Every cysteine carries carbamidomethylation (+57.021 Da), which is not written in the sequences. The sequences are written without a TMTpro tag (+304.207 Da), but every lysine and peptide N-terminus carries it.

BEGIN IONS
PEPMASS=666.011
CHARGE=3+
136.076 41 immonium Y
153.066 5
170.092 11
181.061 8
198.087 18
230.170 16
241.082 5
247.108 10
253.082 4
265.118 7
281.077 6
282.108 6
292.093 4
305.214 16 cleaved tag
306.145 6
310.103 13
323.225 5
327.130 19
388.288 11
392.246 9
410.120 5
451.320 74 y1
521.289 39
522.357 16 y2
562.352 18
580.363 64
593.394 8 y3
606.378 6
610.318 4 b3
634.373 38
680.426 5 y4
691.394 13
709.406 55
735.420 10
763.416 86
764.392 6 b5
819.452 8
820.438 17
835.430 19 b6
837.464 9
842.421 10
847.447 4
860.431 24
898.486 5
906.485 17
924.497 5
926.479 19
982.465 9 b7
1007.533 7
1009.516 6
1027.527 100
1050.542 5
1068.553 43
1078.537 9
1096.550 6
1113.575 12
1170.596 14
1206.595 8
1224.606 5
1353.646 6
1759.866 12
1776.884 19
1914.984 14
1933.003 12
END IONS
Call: M[Oxidation]ASGPAM[Oxidation]YGNSAAK
Assignment confidence: 99%
Calculated mass: 1995.0051 Da
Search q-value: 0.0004
Protein's organism: Python bivittatus
Precursor neutral mass: 1995.011 Da
Order taken from the database: M1-S3, G4-P5, Y8-N10

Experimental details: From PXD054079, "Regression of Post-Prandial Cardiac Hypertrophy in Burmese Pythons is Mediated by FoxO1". The sample analysed here came from Python bivittatus. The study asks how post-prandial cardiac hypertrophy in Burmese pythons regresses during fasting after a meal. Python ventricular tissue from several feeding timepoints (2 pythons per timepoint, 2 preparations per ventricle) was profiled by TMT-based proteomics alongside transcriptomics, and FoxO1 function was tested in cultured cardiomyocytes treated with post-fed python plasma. Conditions of this sample: material: heart ventricle tissue; mixed: pooled feeding timepoints (TMT multiplex). Protease for the digest: trypsin. Run on Q Exactive HF-X. Note that fragments of known charge are reported as if singly charged.